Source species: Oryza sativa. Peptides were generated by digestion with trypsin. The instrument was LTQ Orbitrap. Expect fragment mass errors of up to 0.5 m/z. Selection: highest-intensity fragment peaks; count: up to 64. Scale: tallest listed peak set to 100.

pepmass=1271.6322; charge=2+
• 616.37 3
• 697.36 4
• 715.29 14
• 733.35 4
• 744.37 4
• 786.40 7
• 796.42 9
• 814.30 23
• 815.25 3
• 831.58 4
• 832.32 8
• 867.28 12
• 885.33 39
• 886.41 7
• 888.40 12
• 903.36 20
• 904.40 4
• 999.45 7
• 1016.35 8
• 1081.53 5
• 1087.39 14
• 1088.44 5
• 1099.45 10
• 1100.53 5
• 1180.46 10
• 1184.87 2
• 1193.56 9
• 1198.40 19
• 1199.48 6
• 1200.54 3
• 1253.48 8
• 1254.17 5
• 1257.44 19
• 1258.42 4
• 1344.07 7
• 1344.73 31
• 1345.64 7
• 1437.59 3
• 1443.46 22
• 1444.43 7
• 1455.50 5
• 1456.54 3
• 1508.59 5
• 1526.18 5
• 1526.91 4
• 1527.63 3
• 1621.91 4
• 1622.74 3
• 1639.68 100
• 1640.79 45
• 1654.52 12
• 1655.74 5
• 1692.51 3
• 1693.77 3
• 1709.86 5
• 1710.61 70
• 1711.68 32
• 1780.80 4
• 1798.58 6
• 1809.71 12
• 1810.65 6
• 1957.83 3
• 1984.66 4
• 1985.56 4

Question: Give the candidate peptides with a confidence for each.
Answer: VGGGGGGSGFVAPVVSGLAQGSGEYFTK
P(correct): 99%
Competing matches: none

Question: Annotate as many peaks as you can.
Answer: y16 at 1639.68; y17 at 1710.61; y16 M+1 at 1640.79; b12-H2O at 885.33; y13 at 1344.73; b11-H2O or y7-NH3 at 814.30; y14 at 1443.46; b12 at 903.36; y12 at 1257.44; b15 at 1198.40; y10 at 1087.39; b10-H2O at 715.29; y8 at 888.40; y18 at 1809.71; b20 at 1654.52; b14 at 1099.45; b15-H2O at 1180.46; y26++ at 1193.56; b11 at 832.32; y9 at 1016.35; y14 M+1 at 1444.43; b12-H2O M+1 at 886.41; y13 M+1 at 1345.64; y18 M+1 at 1810.65; b22 at 1798.58; b15 M+1 at 1199.48; b18 at 1455.50; y10 M+1 at 1088.44; b14 M+1 at 1100.53; b19-H2O at 1508.59; b14-H2O at 1081.53; b24 at 1984.66; b12 M+1 at 904.40; y6 at 744.37; y12 M+1 at 1258.42; b10 at 733.35; b24 M+1 at 1985.56; b22-H2O at 1780.80; b18 M+1 at 1456.54; b18-H2O at 1437.59

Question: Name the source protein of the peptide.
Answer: Peptidase A1 domain-containing protein (OsJ_02481, A2ZV28), residues 123 to 150; number of other genes with the same peptide: 1.

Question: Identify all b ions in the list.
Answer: b10, b11, b12, b14, b15, b18, b20, b22 and b24.

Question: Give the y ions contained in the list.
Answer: y6, y8, y9, y10, y12, y13, y14, y16, y17, y18 and y26.